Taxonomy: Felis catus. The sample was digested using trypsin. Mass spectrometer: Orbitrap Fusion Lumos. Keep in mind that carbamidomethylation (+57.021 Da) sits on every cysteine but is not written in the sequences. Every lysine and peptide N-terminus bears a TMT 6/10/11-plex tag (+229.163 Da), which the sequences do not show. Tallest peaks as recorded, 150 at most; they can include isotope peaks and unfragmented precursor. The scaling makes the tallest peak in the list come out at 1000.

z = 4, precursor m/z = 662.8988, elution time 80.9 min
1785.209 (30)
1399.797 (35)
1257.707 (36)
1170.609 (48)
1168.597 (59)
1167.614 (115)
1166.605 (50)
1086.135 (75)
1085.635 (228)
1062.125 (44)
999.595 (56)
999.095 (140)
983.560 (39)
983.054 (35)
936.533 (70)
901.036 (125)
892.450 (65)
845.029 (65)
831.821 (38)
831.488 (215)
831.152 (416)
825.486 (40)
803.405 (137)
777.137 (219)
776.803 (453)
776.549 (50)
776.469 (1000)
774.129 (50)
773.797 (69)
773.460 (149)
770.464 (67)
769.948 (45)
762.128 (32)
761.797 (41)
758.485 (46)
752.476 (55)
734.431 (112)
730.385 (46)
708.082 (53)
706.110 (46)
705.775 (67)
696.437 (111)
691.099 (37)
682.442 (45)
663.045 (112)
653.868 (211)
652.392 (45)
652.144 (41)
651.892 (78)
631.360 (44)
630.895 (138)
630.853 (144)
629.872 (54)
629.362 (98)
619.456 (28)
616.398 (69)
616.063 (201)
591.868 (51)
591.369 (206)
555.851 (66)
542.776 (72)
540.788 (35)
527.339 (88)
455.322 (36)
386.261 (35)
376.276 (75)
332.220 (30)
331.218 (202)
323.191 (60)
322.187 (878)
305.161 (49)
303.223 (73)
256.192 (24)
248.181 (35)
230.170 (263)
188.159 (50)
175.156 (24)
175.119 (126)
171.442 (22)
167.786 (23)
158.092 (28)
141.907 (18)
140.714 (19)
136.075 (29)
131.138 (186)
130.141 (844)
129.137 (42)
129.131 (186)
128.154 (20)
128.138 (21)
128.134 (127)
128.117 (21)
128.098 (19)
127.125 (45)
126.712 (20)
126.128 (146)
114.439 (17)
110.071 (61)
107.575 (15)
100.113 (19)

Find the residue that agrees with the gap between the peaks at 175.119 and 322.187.
The two peaks differ by 147.068; this matches phenylalanine (F), residue mass 147.068.

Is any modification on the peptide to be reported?
No modifications to list.

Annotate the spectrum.
mz,ion
126.128,tag reporter
127.125,tag reporter
128.134,tag reporter
128.138,tag reporter
129.131,tag reporter
129.137,tag reporter
130.141,tag reporter
131.138,tag reporter
158.092,y1-NH3
175.119,y1
230.170,intact tag
303.223,a1
305.161,y2-NH3
322.187,y2
323.191,y2 isotope
331.218,b1
332.220,b1 isotope
527.339,b3
555.851,b6^2
591.369,b7^2
591.868,b7^2 isotope
616.063,b11^3
616.398,b11^3 isotope
629.362,y9^2
630.895,b8-H2O^2
696.437,b9^2
705.775,b14^3
706.110,b14^3 isotope
708.082,y15^3
734.431,y11^2
769.948,y12^2
773.460,y17^3
773.797,y17^3 isotope
774.129,y17^3 2nd isotope
776.469,b16^3
776.803,b16^3 isotope
777.137,b16^3 2nd isotope
803.405,y7
825.486,b17^3
1257.707,y9

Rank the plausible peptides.
TPVPEKAPLPKPATPDFR
Certainty: confident

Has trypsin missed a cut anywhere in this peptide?
1, located after K6.